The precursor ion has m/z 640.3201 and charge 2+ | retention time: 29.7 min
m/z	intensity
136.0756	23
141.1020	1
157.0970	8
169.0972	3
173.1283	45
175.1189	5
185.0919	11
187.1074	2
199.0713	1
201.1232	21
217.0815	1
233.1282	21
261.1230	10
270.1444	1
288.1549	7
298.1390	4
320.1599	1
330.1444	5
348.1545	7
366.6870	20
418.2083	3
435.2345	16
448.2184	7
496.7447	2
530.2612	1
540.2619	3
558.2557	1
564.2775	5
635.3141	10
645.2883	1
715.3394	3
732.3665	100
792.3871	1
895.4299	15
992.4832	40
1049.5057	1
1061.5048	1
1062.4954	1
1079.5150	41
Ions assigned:
175.1189 → y1
435.2345 → y3
564.2775 → y4
635.3141 → y5
732.3665 → y6
366.6870 → y6++
895.4299 → y7
448.2184 → y7++
992.4832 → y8
496.7447 → y8++
1079.5150 → y9
540.2619 → y9++
201.1232 → b2
288.1549 → b3
418.2083 → y3-NH3
715.3394 → y6-NH3
1061.5048 → y9-H2O
1062.4954 → y9-NH3
270.1444 → b3-H2O
530.2612 → b5-H2O
173.1283 → a2
141.1020 → internal PA-CO
157.0970 → internal SP-CO
169.0972 → internal PA
185.0919 → internal SP
187.1074 → internal VS
233.1282 → internal PY-CO
261.1230 → internal PY
298.1390 → internal PAE
330.1444 → internal SPY-H2O
348.1545 → internal SPY
558.2557 → internal PYPAE
136.0756 → immonium Y
Peptide: TVSPYPAEPYR
Estimated confidence: 0.99
Modifications: none | Chemical formula: C59H86N14O18 | From protein: Brain-enriched guanylate kinase-associated protein (Begain, Q68EF6) | Stretches of unproven order: T1-V2, P9-Y10

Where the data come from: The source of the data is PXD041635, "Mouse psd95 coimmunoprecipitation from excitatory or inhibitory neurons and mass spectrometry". Sample species: Mus musculus. Sample details: genotype: PSD95-GFP knock-in, Cre in CaMKII excitatory neurons; neuron type: excitatory; extract: GFP nanobody pull-down of PSD95 complexes. The protease here was trypsin. Measured on LTQ (HCD).